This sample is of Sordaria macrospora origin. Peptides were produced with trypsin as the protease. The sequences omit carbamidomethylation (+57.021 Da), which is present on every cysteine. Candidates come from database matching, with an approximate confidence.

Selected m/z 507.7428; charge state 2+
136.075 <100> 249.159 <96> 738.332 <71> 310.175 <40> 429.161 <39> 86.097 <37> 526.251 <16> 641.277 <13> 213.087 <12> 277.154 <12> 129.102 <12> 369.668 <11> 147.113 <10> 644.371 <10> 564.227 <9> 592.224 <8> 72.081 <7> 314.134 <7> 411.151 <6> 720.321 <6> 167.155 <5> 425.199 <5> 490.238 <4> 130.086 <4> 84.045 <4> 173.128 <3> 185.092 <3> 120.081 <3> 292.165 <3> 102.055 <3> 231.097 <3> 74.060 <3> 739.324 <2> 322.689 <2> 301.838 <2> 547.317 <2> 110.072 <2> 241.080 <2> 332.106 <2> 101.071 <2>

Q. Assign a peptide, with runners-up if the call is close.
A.
* YLPDTDYK - 99%

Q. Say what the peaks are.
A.
ion	m/z
T immonium	74.060
L/I immonium	86.097
y1-H2O	129.102
y1-NH3	130.086
Y immonium	136.075
y1	147.113
int PD-CO	185.092
int PD	213.087
a2	249.159
b2	277.154
y2-H2O	292.165
y2	310.175
int PDT	314.134
int DTD	332.106
y6 2+	369.668
y3	425.199
int PDTD	429.161
y4	526.251
int PDTDY	592.224
y5	641.277
y6-H2O	720.321
y6	738.332

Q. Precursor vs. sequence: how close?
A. The calculated m/z is 507.7426, so the error is +0.5 ppm.

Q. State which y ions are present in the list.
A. y1, y2, y3, y4, y5 and y6.

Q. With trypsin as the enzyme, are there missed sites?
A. None were missed.